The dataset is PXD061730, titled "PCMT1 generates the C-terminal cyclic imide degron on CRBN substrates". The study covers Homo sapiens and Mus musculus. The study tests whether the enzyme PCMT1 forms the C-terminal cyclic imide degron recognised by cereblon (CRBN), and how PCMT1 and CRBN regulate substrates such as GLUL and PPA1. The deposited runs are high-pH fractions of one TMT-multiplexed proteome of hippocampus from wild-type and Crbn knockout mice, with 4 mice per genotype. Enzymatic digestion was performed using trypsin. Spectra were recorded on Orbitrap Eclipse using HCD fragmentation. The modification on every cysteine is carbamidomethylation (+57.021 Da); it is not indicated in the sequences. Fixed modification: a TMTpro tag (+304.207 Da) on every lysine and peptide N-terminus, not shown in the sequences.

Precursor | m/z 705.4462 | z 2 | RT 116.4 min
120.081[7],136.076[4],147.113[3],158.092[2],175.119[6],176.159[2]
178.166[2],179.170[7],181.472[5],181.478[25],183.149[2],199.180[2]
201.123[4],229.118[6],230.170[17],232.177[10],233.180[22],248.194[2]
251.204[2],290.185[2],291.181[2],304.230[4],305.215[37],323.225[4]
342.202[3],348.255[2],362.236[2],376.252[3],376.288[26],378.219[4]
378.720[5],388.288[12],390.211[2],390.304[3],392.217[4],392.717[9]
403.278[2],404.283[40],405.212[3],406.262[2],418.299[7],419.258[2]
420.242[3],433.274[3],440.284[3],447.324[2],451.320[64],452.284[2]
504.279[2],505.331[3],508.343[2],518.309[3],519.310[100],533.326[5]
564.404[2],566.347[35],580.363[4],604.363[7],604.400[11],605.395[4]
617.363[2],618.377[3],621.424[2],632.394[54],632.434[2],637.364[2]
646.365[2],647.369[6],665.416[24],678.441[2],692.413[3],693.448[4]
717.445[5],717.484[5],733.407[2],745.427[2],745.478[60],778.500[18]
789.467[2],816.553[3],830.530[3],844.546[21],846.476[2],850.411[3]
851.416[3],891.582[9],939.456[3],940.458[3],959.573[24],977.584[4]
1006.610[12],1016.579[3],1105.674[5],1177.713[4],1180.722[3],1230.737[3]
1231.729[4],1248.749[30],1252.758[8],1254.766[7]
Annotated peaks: int. DI-CO = 201.123, int. DI = 229.118, tag ion = 305.215, int. DIL = 342.202, a1 = 376.288, b1 = 404.283, y1 = 451.320, b2 = 519.310, y2 = 566.347, a3 = 604.400, b3 = 632.394, y3 = 665.416, a4 = 717.484, b4 = 745.478, y4 = 778.500, a5 = 816.553, b5 = 844.546, y5 = 891.582, b6 = 959.573, y6 = 1006.610
Interpretation: VDILVDK (secure)
Modified residues: only the fixed ones
Formula: C52[13C]14H114N10[15N]4O18
Monoisotopic mass: 1408.8787 Da
Mass error: -0.6 ppm
Share of listed intensity explained: 60%
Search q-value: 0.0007
From protein: Erythrocyte membrane protein band 4.1 like 1 (Epb41l1, E9PV14)
Protein's organism: Mus musculus